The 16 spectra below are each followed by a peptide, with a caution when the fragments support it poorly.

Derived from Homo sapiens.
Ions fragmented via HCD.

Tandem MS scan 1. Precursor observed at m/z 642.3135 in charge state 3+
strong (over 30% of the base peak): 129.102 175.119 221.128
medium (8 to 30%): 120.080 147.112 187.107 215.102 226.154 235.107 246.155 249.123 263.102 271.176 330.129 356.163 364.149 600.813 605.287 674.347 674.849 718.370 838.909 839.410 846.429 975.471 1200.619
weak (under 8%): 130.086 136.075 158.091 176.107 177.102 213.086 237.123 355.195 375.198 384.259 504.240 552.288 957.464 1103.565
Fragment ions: 120.080 imm(F), 158.091 y1-NH3, 175.119 y1, 187.107 internal-DV-CO, 215.102 internal-DV, 221.128 a2, 226.154 internal-PK, 235.107 internal-FD-CO, 246.155 y2, 249.123 b2, 263.102 internal-FD, 330.129 internal-DVD, 355.195 internal-PKE, 364.149 b3, 375.198 y3, 504.240 y4, 552.288 y9^2, 600.813 y10^2, 605.287 y5, 674.347 y11^2, 674.849 y11^2 M+1, 718.370 y6, 838.909 y14^2, 839.410 y14^2 M+1, 846.429 y7, 957.464 y8-H2O, 975.471 y8, 1103.565 y9, 1200.619 y10
Suggested sequence: TFDVDFPKEQLTEEAR
How sure: firm, 99%
Modified residues: none | Share of listed intensity explained: 82%

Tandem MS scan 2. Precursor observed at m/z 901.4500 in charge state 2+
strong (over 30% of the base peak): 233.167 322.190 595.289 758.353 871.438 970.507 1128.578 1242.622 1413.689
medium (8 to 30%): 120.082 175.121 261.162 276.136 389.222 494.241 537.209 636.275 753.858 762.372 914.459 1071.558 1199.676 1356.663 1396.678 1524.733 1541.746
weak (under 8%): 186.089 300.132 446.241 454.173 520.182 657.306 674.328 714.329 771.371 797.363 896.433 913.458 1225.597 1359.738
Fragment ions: 120.082 imm(F), 175.121 y1, 186.089 internal-QG, 233.167 a2, 261.162 b2, 276.136 internal-FQ, 300.132 internal-QGN, 322.190 y2, 389.222 b3, 446.241 b4, 494.241 y4, 595.289 y5, 657.306 b6-NH3, 674.328 b6, 714.329 b7-NH3, 758.353 y6, 762.372 y14-H2O^2, 771.371 y14^2, 871.438 y7, 913.458 b9-H2O, 970.507 y8, 1071.558 y9, 1128.578 y10, 1225.597 y11-NH3, 1242.622 y11, 1356.663 y12, 1413.689 y13, 1524.733 y14-NH3, 1541.746 y14
Suggested sequence: LFQGNNGTVLYTGDFR
How sure: firm, 99%
Modified residues: none | Share of listed intensity explained: 91%

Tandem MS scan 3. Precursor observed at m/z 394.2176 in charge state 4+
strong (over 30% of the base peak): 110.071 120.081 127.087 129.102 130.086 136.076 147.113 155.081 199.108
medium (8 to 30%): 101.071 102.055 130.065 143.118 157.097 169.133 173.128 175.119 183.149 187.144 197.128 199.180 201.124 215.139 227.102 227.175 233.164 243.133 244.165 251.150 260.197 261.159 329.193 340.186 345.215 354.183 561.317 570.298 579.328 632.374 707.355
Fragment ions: 102.055 imm(E), 110.071 imm(H), 120.081 imm(F), 127.087 a2, 129.102 y1-H2O, 130.086 y1-NH3, 147.113 y1, 155.081 b2, 199.108 internal-PE-CO, 199.180 internal-LL-CO, 201.124 y2-NH3, 215.139 internal-EL-CO, 227.102 internal-PE, 227.175 internal-LL, 233.164 internal-LF-CO, 243.133 internal-EL, 251.150 internal-IH, 261.159 internal-LF, 340.186 internal-PEL, 354.183 y7^2, 570.298 y6, 707.355 y7
Suggested sequence: GPPELLFIHGGHTAK
How sure: good, 90%
Modified residues: none | Share of listed intensity explained: 75%

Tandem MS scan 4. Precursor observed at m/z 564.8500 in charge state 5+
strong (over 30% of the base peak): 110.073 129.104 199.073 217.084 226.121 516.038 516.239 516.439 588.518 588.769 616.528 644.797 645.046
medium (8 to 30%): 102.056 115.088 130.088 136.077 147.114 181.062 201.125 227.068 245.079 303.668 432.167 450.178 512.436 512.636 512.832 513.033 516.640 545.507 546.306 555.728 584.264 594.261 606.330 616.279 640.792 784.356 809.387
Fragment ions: 102.056 a1, 110.073 imm(H), 129.104 y1-H2O, 130.088 y1-NH3, 147.114 y1, 217.084 a2, 227.068 b2-H2O, 245.079 b2, 303.668 y5^2, 516.038 y23^5, 516.239 y23^5 M+1, 516.439 y23^5 M+2, 516.640 y23^5 M+3, 606.330 y5, 784.356 y21^3
Suggested sequence: EDPQGDAAQ(+0.98)KTDTSHHDQDHPTFNK
How sure: speculative, 15%
Not ruled out: EDPQ(+0.98)GDAAQKTDTSHHDQDHPTFNK, speculative, 15%; EDPQGDAAQKTDTSHHDQ(+0.98)DHPTFNK, speculative, 15%; EDPQGDAAQKTDTSHHDQDHPTFNK at M+1, speculative, 5%

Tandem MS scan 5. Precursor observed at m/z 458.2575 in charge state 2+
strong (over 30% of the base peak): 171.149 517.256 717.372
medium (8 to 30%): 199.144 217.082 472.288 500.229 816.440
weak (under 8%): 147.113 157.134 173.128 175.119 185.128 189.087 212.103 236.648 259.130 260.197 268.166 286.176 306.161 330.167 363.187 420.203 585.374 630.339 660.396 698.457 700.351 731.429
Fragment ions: 171.149 a2, 175.119 y1, 199.144 b2, 212.103 internal-PN, 259.130 y4^2, 268.166 b3-H2O, 286.176 b3, 306.161 y2, 420.203 y3, 500.229 y4-NH3, 517.256 y4, 630.339 y5, 700.351 y6-NH3, 717.372 y6, 816.440 y7
Suggested sequence: VVSLPNMR
How sure: firm, 99%
Modified residues: none | Share of listed intensity explained: 78%

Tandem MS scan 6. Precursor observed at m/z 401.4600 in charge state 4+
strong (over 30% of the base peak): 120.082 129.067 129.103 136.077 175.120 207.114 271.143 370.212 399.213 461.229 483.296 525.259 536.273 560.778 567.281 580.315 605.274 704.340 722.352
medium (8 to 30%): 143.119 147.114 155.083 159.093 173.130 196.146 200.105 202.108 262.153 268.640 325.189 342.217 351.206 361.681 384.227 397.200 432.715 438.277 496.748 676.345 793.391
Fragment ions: 129.067 internal-AG, 143.119 a2, 159.093 imm(W), 175.120 y1, 200.105 internal-AGA, 262.153 y2, 268.640 y4^2, 271.143 internal-AGAA, 342.217 a5, 361.681 y5^2, 370.212 b5, 397.200 y6^2, 399.213 y3, 432.715 y7^2, 461.229 y8^2, 483.296 b6, 496.748 y9^2, 525.259 y10^2, 536.273 y4, 560.778 y11^2, 704.340 y5-H2O, 722.352 y5, 793.391 y6
Suggested sequence: VAGAALAGAGAAWHHSR
How sure: good, 90%
Modified residues: none | Share of listed intensity explained: 63%

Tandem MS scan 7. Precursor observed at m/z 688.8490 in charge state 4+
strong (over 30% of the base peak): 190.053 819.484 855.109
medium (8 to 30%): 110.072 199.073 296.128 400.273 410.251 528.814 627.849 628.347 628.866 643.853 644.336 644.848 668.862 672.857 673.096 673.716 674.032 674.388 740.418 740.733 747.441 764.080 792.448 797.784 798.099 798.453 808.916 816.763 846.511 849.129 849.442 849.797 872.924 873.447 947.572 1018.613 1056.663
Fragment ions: 110.072 imm(H), 190.053 b1, 400.273 y3, 410.251 y7^2, 673.716 y19^3, 764.080 y22^3, 816.763 y24^3, 819.484 y7, 855.109 y25^3
Suggested sequence: (+42.01)-M(+15.99)DGTAAEPRPGAGSLQHAQPPPQPRK
How sure: tentative, 60%

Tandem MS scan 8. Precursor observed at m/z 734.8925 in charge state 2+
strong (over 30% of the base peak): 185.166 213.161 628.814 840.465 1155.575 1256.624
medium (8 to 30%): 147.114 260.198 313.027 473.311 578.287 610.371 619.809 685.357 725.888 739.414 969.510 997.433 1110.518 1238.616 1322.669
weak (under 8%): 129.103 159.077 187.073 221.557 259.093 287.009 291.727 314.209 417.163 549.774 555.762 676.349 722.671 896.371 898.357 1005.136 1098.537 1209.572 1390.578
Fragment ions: 129.103 y1-H2O, 147.114 y1, 159.077 internal-TG, 185.166 a2, 187.073 internal-GE, 213.161 b2, 259.093 internal-EE, 260.198 y2, 314.209 b3, 417.163 internal-TGEE, 473.311 y4, 549.774 y9^2, 555.762 b10^2, 578.287 y10^2, 610.371 y5, 619.809 y11-H2O^2, 628.814 y11^2, 676.349 y12-H2O^2, 685.357 y12^2, 725.888 parent-H2O^2, 739.414 y6, 840.465 y7, 969.510 y8, 1098.537 y9, 1110.518 b10, 1155.575 y10, 1209.572 b11, 1238.616 y11-H2O, 1256.624 y11, 1322.669 b12
Suggested sequence: VITGEETEHNVLK
How sure: firm, 99%
Modified residues: none | Share of listed intensity explained: 92%

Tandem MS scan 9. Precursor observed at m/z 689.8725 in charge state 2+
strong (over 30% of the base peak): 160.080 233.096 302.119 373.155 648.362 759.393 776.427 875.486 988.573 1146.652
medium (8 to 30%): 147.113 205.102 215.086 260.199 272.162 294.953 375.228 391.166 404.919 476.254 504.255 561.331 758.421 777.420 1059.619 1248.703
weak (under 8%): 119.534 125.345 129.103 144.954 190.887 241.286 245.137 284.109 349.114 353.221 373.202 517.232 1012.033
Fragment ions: 129.103 y1-H2O, 147.113 y1, 205.102 a2, 215.086 b2-H2O, 233.096 b2, 260.199 y2, 272.162 internal-SAL, 302.119 b3-H2O, 373.155 b4-H2O, 375.228 y3, 391.166 b4, 476.254 a5, 504.255 b5, 561.331 y5, 648.362 y6, 758.421 y7-H2O, 759.393 y7-NH3, 776.427 y7, 875.486 y8, 988.573 y9, 1059.619 y10, 1146.652 y11
Suggested sequence: MTSALVQSSVDIK
How sure: firm, 99%
Modified residues: none | Share of listed intensity explained: 79%

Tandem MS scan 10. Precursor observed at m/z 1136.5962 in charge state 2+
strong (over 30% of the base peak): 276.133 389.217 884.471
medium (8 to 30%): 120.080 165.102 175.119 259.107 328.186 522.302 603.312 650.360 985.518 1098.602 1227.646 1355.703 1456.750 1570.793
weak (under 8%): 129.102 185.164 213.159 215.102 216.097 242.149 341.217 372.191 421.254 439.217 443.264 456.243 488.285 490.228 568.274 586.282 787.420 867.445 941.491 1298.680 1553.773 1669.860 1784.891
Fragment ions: 120.080 imm(F), 175.119 y1, 185.164 internal-LV-CO, 213.159 internal-LV, 215.102 internal-VD, 216.097 internal-NT, 242.149 internal-QL, 259.107 b2-NH3, 276.133 b2, 328.186 internal-LVD, 341.217 internal-QLV, 372.191 b3-NH3, 389.217 b3, 421.254 y3, 456.243 internal-QLVD, 488.285 b4, 522.302 y4, 586.282 b5-NH3, 603.312 b5, 650.360 y5, 787.420 y6, 867.445 y7-NH3, 884.471 y7, 985.518 y8, 1098.602 y9, 1227.646 y10, 1298.680 y11, 1355.703 y12, 1456.750 y13, 1553.773 y14-NH3, 1570.793 y14, 1669.860 y15, 1784.891 y16
Suggested sequence: FQLVDVNTGAELTPHQTFVR
How sure: firm, 99%
Modified residues: none | Share of listed intensity explained: 92%

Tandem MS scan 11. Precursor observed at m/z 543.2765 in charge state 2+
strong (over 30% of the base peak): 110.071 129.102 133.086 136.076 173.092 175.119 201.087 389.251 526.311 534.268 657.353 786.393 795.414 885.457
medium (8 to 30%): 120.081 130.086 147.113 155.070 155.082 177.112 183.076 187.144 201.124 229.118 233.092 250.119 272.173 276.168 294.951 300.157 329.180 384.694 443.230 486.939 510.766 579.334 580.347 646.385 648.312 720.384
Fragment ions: 110.071 imm(H), 173.092 a2, 175.119 y1, 183.076 b2-H2O, 201.087 b2, 201.124 internal-VE-CO, 229.118 internal-VE, 276.168 y2, 300.157 b3, 329.180 y5^2, 384.694 y6-H2O^2, 389.251 y3, 443.230 y7^2, 526.311 y4, 534.268 parent-H2O^2, 657.353 y5, 786.393 y6, 885.457 y7
Suggested sequence: EAVEMHLTR
How sure: firm, 99%
Modified residues: none | Share of listed intensity explained: 56%

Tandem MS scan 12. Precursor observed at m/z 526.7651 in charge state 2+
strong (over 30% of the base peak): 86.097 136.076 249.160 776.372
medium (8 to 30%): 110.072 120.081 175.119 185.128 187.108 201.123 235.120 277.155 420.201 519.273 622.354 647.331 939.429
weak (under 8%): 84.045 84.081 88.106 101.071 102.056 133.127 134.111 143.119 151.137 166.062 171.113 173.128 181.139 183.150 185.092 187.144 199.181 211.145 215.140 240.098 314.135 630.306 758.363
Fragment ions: 84.045 imm(E-H2O), 86.097 imm(L/I), 101.071 imm(Q), 102.056 imm(E), 136.076 imm(Y), 175.119 y1, 249.160 a2, 277.155 b2, 420.201 y3, 519.273 y4, 630.306 y5-NH3, 647.331 y5, 758.363 y6-H2O, 776.372 y6, 939.429 y7
Suggested sequence: LYEQVNMR
How sure: firm, 99%
Modified residues: none | Share of listed intensity explained: 66%

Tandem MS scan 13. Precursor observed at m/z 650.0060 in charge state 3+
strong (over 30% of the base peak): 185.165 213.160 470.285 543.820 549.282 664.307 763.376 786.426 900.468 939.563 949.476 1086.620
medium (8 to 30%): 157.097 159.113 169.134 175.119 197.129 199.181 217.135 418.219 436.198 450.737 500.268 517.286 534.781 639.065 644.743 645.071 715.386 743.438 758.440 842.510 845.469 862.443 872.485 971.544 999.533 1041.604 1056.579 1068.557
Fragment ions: 169.134 internal-VP-CO, 175.119 y1, 197.129 internal-VP, 418.219 b3, 436.198 y3, 450.737 b8^2, 500.268 b9^2, 517.286 b4, 534.781 b10-H2O^2, 549.282 y4, 664.307 y5, 715.386 b6, 763.376 y6, 786.426 b7, 862.443 y7, 900.468 b8, 949.476 y8, 971.544 a9, 999.533 b9, 1068.557 b10-H2O
Suggested sequence: (+43.01)-AFRVPTANVSVVDLTC(+57.02)R
How sure: firm, 99%
Modified residues: carbamylation on the N-terminus and carbamidomethylation on C16 | Share of listed intensity explained: 56%

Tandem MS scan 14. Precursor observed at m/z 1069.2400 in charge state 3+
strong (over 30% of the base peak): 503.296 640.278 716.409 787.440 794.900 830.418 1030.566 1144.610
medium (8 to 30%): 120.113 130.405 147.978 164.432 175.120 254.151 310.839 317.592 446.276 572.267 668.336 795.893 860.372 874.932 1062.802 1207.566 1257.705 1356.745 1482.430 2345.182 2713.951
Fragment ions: 175.120 y1, 446.276 y4, 503.296 y5, 716.409 y7, 787.440 y8, 795.893 b15-H2O^2, 1030.566 y11, 1144.610 y12, 1257.705 y13, 1356.745 y14
Suggested sequence: GELC(+57.02)LSMASFLKGITAAVVINGSVANVGGTLR
How sure: good, 90%
Modified residues: carbamidomethylation on C4 | Share of listed intensity explained: 55%

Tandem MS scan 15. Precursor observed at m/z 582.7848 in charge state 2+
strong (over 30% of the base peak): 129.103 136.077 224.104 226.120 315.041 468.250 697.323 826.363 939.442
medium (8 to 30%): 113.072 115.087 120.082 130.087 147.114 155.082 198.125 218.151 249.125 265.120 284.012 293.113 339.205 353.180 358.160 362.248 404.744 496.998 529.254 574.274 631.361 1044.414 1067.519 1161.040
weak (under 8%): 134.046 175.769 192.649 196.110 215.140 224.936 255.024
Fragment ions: 129.103 y1-H2O, 130.087 y1-NH3, 136.077 imm(Y), 147.114 y1, 198.125 a2, 218.151 y2, 226.120 b2, 339.205 b3, 468.250 b4, 574.274 parent-NH3^2, 697.323 b6, 826.363 y7, 939.442 y8
Suggested sequence: PQLENDSYAK
How sure: firm, 99%
Modified residues: none | Share of listed intensity explained: 56%

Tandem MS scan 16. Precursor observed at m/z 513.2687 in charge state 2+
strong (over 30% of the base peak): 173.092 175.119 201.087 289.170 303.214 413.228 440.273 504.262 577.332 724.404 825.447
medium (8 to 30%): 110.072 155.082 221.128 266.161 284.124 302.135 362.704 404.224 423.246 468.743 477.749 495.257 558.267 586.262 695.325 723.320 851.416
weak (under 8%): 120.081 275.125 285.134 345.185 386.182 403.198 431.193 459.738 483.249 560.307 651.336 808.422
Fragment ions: 110.072 imm(H), 120.081 imm(F), 173.092 a2, 175.119 y1, 201.087 b2, 266.161 internal-HK, 275.125 internal-HH, 284.124 b3-H2O, 285.134 internal-FH, 289.170 y4^2, 302.135 b3, 303.214 y2, 362.704 y5^2, 386.182 internal-TFH, 404.224 y6-H2O^2, 413.228 y6^2, 423.246 y3-NH3, 431.193 b4-H2O, 440.273 y3, 468.743 y7-H2O^2, 477.749 y7^2, 504.262 parent-H2O^2, 558.267 a5, 560.307 y4-NH3, 577.332 y4, 586.262 b5, 695.325 a6, 723.320 b6, 724.404 y5, 808.422 y6-NH3, 825.447 y6, 851.416 b7
Suggested sequence: AETFHHKR
How sure: firm, 99%
Modified residues: none | Share of listed intensity explained: 94%